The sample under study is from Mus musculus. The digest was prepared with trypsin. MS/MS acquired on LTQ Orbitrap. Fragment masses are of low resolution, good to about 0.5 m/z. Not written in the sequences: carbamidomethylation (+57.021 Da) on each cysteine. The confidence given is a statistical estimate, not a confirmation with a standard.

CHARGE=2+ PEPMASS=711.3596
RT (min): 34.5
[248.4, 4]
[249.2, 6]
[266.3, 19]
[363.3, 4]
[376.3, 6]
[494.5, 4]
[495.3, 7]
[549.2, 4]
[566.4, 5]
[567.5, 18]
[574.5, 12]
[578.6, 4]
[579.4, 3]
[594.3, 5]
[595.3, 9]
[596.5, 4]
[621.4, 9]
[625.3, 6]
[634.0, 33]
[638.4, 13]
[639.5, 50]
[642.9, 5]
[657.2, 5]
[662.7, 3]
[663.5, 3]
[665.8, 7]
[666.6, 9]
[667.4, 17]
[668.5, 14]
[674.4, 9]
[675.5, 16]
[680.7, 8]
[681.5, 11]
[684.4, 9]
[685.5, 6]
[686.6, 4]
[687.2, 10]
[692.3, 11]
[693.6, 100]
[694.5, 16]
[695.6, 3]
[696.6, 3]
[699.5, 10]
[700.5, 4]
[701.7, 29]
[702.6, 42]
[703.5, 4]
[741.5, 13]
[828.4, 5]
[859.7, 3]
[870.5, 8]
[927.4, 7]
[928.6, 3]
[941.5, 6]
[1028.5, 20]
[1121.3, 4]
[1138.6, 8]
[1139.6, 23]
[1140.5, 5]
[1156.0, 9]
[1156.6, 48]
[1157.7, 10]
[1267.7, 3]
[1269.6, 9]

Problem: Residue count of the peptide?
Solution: Its length is 12 residues.

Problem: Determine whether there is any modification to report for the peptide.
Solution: Yes, the following: a heavy SILAC label on K12.

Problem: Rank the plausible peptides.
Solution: HQQSAEFVNDLK[Label:13C(6)]
Probability: 99%

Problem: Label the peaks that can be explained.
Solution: 266.3 -> y2 or b2, 363.3 -> y3-H2O, 376.3 -> b3-H2O, 495.3 -> y4, 594.3 -> y5, 634.0 -> y11-H2O(2+), 642.9 -> y11(2+), 681.5 -> b6, 702.6 -> precursor-H2O(2+), 741.5 -> y6, 828.4 -> b7, 870.5 -> y7, 927.4 -> b8, 928.6 -> b8 13C, 941.5 -> y8, 1028.5 -> y9, 1138.6 -> b10-H2O or y10-H2O, 1139.6 -> b10-NH3 or y10-NH3, 1156.6 -> y10, 1157.7 -> y10 13C, 1267.7 -> y11-NH3, 1269.6 -> b11